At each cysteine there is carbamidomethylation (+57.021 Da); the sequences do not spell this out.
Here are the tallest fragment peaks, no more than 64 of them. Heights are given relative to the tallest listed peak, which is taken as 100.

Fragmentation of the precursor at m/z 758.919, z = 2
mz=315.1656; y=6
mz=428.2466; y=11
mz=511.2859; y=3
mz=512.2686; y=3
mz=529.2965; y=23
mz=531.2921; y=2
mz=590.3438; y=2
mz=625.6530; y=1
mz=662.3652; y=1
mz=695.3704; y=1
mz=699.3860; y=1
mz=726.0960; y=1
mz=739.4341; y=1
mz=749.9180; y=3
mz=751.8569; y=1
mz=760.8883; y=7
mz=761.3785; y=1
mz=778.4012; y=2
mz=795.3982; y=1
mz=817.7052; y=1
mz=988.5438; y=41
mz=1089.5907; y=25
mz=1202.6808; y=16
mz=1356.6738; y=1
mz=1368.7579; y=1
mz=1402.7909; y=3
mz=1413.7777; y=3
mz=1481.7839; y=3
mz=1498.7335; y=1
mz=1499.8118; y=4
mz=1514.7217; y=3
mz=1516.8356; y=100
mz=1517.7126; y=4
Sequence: NK[+72.0211]LTPLDQQLFK
How sure: 40%
Other possibilities: none of these (60%)
What each peak is: 315.1656 (b2) | 428.2466 (b3) | 511.2859 (b4-H2O) | 512.2686 (b4-NH3) | 529.2965 (b4) | 695.3704 (int(PLDQQL)) | 739.4341 (b6) | 749.9180 (p-H2O(2+)) | 761.3785 (y6-NH3) | 778.4012 (y6) | 988.5438 (y8) | 1089.5907 (y9) | 1202.6808 (y10) | 1402.7909 (y11) | 1516.8356 (p)

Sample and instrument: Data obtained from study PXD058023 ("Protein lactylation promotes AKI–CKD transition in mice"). This sample is of Mus musculus origin. Sample conditions: material: kidney. Proteins were proteolysed with trypsin. Spectra from timsTOF Pro. Fragment peaks have been charge-reduced to 1+ wherever their charge could be determined.